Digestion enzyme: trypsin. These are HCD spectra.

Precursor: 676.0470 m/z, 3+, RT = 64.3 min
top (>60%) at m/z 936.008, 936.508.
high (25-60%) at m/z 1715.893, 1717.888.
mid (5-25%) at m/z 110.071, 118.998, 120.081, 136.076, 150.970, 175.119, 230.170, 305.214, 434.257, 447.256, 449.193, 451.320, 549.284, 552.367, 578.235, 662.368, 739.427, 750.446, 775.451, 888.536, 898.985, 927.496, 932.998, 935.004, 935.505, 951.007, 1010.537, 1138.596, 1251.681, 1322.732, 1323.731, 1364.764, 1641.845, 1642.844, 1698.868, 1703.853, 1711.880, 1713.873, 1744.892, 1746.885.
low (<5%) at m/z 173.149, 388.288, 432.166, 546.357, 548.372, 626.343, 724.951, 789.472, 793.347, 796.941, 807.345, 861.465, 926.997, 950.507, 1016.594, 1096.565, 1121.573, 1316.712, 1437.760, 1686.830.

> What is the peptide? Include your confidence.
(+304.21)-EDLLLQK(+304.21)ENC(+57.02)R - 99%

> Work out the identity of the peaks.
175.12 = y1 | 305.21 = intact tag | 432.17 = y3-NH3 | 434.26 = b1 | 449.19 = y3 | 549.28 = b2 | 578.24 = y4 | 626.34 = y7^2 | 662.37 = b3 | 724.95 = b7^2 | 739.43 = y9^2 | 775.45 = b4 | 789.47 = b8^2 | 796.94 = y10^2 | 888.54 = b5 | 1010.54 = y5 | 1016.59 = b6 | 1121.57 = y6-NH3 | 1138.60 = y6 | 1251.68 = y7 | 1364.76 = y8

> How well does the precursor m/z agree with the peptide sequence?
That is an error of +0.9 ppm, since the calculated m/z is 676.0464.

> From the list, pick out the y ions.
y1, y3, y4, y5, y6, y7, y8, y9 and y10.

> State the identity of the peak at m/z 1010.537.
It is y5 at m/z 1010.537: the last 5 residues (KENCR), charge 1+.

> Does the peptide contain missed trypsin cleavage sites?
Yes; the enzyme missed 1, after K7.